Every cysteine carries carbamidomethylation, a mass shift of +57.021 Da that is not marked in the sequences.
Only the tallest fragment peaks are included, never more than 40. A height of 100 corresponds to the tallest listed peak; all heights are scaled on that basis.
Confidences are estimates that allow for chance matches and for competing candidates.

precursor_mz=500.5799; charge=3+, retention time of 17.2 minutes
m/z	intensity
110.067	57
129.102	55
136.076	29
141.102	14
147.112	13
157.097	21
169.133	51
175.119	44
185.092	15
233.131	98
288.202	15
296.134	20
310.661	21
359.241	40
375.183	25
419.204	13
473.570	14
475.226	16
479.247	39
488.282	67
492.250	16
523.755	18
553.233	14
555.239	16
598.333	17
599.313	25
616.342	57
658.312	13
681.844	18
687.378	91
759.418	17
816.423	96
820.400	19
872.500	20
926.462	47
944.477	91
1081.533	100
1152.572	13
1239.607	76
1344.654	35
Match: M[Oxidation]ISAHQEAQEALR (high)
Chemical formula: C61H102N20O22S | Monoisotopic mass: 1498.7198 Da | Mass error: -1.3 ppm | Share of listed intensity explained: 65% | Species: Sordaria macrospora | Order taken from the database: M1-I2
Peak identities: 175.119 = y1, 288.202 = y2, 359.241 = y3, 488.282 = y4, 616.342 = y5, 687.378 = y6, 816.423 = y7, 944.477 = y8, 1081.533 = y9, 1152.572 = y10, 1239.607 = y11, 598.333 = y5-H2O, 599.313 = y5-NH3, 926.462 = y8-H2O, 820.400 = b8-CH4SO, 233.131 = a2, 479.247 = p-CH4SO+++, 296.134 = internal SAH

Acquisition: Biological source: Sordaria macrospora. Sample details: strain: R19027 (wild type); genotype: wild type; genome: PRJNA391581; material: mycelium; time: 7 days; medium: BMM liquid medium; method: trypsin digestion, pH 8. The enzyme used for digestion was trypsin.